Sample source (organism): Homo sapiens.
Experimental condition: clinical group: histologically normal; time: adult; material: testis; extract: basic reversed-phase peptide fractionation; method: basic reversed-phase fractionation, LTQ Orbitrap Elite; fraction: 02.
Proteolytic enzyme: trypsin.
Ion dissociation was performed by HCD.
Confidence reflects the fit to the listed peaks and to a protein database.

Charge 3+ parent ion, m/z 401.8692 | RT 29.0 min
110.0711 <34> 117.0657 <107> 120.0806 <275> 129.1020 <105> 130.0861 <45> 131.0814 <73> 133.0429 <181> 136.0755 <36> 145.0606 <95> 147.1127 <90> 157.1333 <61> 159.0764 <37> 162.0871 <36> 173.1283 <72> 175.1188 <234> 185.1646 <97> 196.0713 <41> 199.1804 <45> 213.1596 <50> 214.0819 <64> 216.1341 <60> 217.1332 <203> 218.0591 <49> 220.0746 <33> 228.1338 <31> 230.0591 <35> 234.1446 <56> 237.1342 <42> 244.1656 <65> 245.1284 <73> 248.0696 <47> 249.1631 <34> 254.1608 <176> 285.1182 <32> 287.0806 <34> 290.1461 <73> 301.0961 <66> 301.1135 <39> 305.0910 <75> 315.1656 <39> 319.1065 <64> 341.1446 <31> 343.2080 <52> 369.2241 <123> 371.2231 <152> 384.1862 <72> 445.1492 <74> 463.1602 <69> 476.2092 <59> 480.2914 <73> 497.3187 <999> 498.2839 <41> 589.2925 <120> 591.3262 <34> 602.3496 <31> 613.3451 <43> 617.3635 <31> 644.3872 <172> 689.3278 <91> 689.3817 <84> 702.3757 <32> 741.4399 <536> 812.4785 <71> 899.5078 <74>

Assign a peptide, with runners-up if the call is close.
SGC(cam)SAPFPRPK - 99%

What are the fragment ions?
mz,ion
147.1127,y1+
244.1656,y2+
497.3187,y4+
249.1631,y4++
644.3872,y5+
741.4399,y6+
371.2231,y6++
812.4785,y7+
899.5078,y8+
145.0606,b2+
305.0910,b3+
463.1602,b5+
129.1020,y1-H2O+
130.0861,y1-NH3+
480.2914,y4-NH3+
287.0806,b3-H2O+
445.1492,b5-H2O+
117.0657,a2+
131.0814,internal-SA-CO
159.0764,internal-SA
217.1332,internal-PF-CO
218.0591,internal-GC(cam)
220.0746,internal-C(cam)S-CO
230.0591,internal-C(cam)S-H2O
245.1284,internal-PF
248.0696,internal-C(cam)S
254.1608,internal-PR
301.0961,internal-C(cam)SA-H2O
319.1065,internal-C(cam)SA
498.2839,internal-PFPR
120.0806,immonium F
133.0429,immonium C(cam)

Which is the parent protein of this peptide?
Junctional cadherin 5-associated protein (JCAD, Q9P266), residues 278 to 288.

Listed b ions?
b2, b3 and b5.

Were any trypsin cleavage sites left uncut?
Count: 0.